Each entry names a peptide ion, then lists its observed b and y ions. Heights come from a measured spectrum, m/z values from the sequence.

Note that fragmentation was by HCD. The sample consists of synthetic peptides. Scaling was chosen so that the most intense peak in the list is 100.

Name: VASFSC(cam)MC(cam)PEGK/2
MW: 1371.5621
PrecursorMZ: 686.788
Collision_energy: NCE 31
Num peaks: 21
147.11 100 y1
171.11 82 b2
204.13 27 y2
258.14 27 b3
333.18 7 y3
405.21 1 b4
430.23 68 y4
441.17 9 y7^2
484.69 3 y8^2
492.25 6 b5
590.26 35 y5
601.74 2 y10^2
637.25 4 y11^2
652.28 1 b6
721.30 28 y6
881.33 12 y7
968.36 39 y8
1040.40 5 b9
1115.43 5 y9
1202.46 23 y10
1273.50 14 y11

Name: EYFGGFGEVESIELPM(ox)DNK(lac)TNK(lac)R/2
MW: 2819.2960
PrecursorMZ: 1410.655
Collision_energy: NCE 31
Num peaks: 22
175.12 31 y1
293.11 6 b2
375.24 4 y2
440.18 6 b3
489.28 8 y3
590.33 7 y4
701.29 9 b6
758.31 29 b7
790.44 6 y5
887.36 12 b8
904.48 32 y6
986.43 2 b9
1115.47 26 b10
1202.50 3 b11
1263.60 100 y9
1264.60 51 y21^2
1376.68 21 y10
1444.63 5 b13
1505.73 13 y11
1618.81 8 y12
1705.84 35 y13
1834.89 19 y14

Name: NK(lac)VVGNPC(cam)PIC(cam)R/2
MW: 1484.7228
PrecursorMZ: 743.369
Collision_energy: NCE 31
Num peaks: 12
175.12 16 y1
315.17 100 b2
414.23 42 b3
458.71 2 y7^2
487.22 1 y8^2
513.30 5 b4
586.29 1 y10^2
686.35 1 y11^2
802.37 2 y6
916.41 41 y7
1038.50 1 b9
1311.62 1 b11

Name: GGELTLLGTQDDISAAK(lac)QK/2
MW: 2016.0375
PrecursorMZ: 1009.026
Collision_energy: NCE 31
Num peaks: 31
115.05 5 b2
147.11 7 y1
244.09 26 b3
275.17 10 y2
357.18 33 b4
458.22 31 b5
475.29 25 y3
546.32 21 y4
571.31 29 b6
617.36 14 y5
684.39 28 b7
704.39 33 y6
723.88 1 y13^2
741.41 9 b8
780.42 2 y14^2
817.48 16 y7
830.94 4 y15^2
842.46 1 b9
887.48 2 y16^2
932.50 8 y8
970.52 1 b10
1047.53 18 y9
1085.55 1 b11
1175.59 10 y10
1200.57 2 b12
1276.64 30 y11
1313.66 1 b13
1333.66 100 y12
1446.74 34 y13
1559.83 13 y14
1660.88 6 y15

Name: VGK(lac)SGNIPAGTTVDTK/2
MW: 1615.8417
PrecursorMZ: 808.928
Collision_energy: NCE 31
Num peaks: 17
147.11 20 y1
248.16 14 y2
357.21 45 b3
363.19 9 y3
444.25 13 b4
445.23 6 y9^2
462.26 10 y4
615.31 14 b6
721.37 11 y7
728.39 26 b7
792.41 1 y8
889.46 100 y9
953.51 4 b10
1002.55 3 y10
1116.59 2 y11
1173.61 8 y12
1260.64 14 y13

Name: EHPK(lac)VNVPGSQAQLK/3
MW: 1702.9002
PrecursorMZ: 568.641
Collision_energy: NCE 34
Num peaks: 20
147.11 11 y1
260.20 4 y2
267.11 13 b2
282.64 4 b4^2
332.18 2 b5^2
388.26 4 y3
389.20 8 b6^2
414.73 61 y8^2
438.73 3 b7^2
459.29 12 y4
559.29 2 b10^2
564.28 17 b4
587.35 5 y5
663.35 20 b5
674.38 18 y6
731.40 34 y7
777.39 48 b6
779.40 3 b14^2
828.46 100 y8
876.46 14 b7

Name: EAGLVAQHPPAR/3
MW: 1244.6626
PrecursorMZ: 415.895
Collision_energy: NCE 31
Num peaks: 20
175.12 13 y1
201.09 3 b2
220.63 7 y4^2
246.16 1 y2
258.11 2 b3
289.16 28 y5^2
343.21 8 y3
371.19 6 b4
388.71 40 y7^2
438.25 49 y8^2
440.26 100 y4
470.26 2 b5
494.79 2 y9^2
523.30 15 y10^2
541.30 1 b6
558.82 2 y11^2
577.32 25 y5
705.38 7 y6
776.42 7 y7
875.48 1 y8

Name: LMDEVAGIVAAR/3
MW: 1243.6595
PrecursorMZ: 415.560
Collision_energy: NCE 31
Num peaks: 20
175.12 14 y1
208.63 6 y4^2
245.13 2 b2
246.16 8 y2
265.18 1 y5^2
317.19 31 y3
360.16 2 b3
416.26 100 y4
489.20 3 b4
529.35 3 y5
566.29 1 y11^2
586.37 13 y6
588.27 4 b5
657.40 4 y7
659.31 1 b6
716.33 6 b7
756.47 1 y8
829.41 3 b8
885.52 1 y9
928.48 1 b9

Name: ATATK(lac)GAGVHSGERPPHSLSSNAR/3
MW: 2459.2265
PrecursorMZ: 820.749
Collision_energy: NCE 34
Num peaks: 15
173.09 13 b2
175.12 5 y1
345.18 7 b4
611.33 4 y11^2
734.38 8 y7
747.87 17 y14^2
816.40 31 y15^2
865.94 10 y16^2
894.45 25 y17^2
929.97 23 y18^2
958.48 100 y19^2
1058.54 23 y20^2
1065.54 12 y10
1109.06 16 y21^2
1144.58 9 y22^2

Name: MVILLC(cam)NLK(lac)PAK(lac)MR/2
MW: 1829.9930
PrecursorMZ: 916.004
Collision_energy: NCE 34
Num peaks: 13
175.12 16 y1
231.12 51 b2
306.16 8 y2
344.20 48 b3
457.28 18 b4
506.28 3 y3
570.37 3 b5
577.31 1 y4
674.37 100 y5
874.48 40 y6
987.57 18 y7
1101.61 28 y8
1254.69 2 b10

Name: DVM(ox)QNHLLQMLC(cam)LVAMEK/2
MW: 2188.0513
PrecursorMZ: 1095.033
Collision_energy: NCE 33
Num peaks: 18
147.11 39 y1
215.10 15 b2
276.16 41 y2
362.14 14 b3
407.20 70 y3
478.23 100 y4
548.27 46 b9^2
577.30 35 y5
604.24 8 b5
613.79 44 b10^2
670.33 24 b11^2
690.39 20 y6
741.30 38 b6
854.38 36 b7
967.47 48 b8
1095.53 67 b9
1226.57 42 b10
1339.65 49 b11

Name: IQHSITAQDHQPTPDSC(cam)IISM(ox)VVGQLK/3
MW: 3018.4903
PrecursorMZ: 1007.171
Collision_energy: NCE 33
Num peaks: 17
147.11 39 y1
242.15 52 b2
260.20 31 y2
379.21 100 b3
445.28 86 y4
466.24 29 b4
544.35 38 y5
566.28 18 b10^2
579.32 21 b5
630.31 59 b11^2
643.41 31 y6
877.48 68 y8
990.57 40 y9
994.50 20 b9
1131.55 27 b10
1259.61 38 b11
1288.12 38 b23^2

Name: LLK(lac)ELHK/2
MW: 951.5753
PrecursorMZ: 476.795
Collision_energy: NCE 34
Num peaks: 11
147.11 24 y1
227.18 9 b2
284.17 32 y2
363.71 9 y5^2
397.26 17 y3
420.25 21 y6^2
427.29 8 b3
526.30 18 y4
556.33 5 b4
726.41 100 y5
839.50 39 y6

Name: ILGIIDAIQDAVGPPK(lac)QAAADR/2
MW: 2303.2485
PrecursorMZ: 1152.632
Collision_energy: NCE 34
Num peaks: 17
175.12 47 y1
227.18 17 b2
284.20 30 b3
397.28 14 b4
432.22 7 y4
503.26 11 y5
696.43 9 b7
1025.54 59 y9
1082.56 100 y10
1181.63 23 y11
1252.66 27 y12
1367.69 25 y13
1495.75 29 y14
1608.83 18 y15
1679.87 9 y16
1794.90 9 y17
1907.98 13 y18